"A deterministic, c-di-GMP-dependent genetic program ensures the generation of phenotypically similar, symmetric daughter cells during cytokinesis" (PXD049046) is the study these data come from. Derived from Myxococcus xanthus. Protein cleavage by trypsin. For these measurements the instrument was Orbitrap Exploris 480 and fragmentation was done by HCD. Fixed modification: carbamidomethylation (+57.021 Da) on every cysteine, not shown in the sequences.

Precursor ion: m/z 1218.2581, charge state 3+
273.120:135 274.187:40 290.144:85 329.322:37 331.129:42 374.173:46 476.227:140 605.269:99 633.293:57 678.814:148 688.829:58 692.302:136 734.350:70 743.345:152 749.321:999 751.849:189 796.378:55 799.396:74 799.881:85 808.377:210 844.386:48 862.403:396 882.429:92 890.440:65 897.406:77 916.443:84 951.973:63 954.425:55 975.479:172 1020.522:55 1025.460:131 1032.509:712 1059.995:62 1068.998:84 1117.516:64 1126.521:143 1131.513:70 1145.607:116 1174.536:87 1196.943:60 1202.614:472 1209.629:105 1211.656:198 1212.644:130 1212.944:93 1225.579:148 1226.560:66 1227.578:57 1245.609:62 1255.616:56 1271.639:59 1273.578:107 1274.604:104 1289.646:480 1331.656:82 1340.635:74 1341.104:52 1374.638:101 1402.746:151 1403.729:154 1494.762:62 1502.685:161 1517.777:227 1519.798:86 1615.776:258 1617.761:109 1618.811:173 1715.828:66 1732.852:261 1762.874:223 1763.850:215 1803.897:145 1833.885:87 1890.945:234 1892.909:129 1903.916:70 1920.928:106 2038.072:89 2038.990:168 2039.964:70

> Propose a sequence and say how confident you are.
SGQVATDHTGATFTQLFSANTDLSGLGLIGSEWDR - 99%

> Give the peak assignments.
b3 273.120; y2 290.144; y3 476.227; y4 605.269; b14-18(2+) 678.814; y5 692.302; b15-17(2+) 743.345; y6 749.321; b15(2+) 751.849; b16-18(2+) 799.396; b16-17(2+) 799.881; b16(2+) 808.377; y7-18 844.386; y7 862.403; b9 897.406; b18-18(2+) 916.443; b10 954.425; y8 975.479; b11 1025.460; y9 1032.509; b21-17(2+) 1059.995; b22-17(2+) 1117.516; b12 1126.521; y10 1145.607; y11 1202.614; y23-17(2+) 1255.616; y12-18 1271.639; b13 1273.578; y12 1289.646; b14 1374.638; y13 1402.746; b15 1502.685; y14 1517.777; b16 1615.776; y15 1618.811; y16-17 1715.828; y16 1732.852; b17 1762.874; y17 1803.897; y18 1890.945; a19 1892.909; b19-17 1903.916; b19 1920.928

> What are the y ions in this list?
y2, y3, y4, y5, y6, y7, y8, y9, y10, y11, y12, y13, y14, y15, y16, y17 and y18.

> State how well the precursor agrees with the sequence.
We calculate m/z 1218.2553, so the error is +2.3 ppm.

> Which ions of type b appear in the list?
b3, b9, b10, b11, b12, b13, b14, b15, b16, b17 and b19.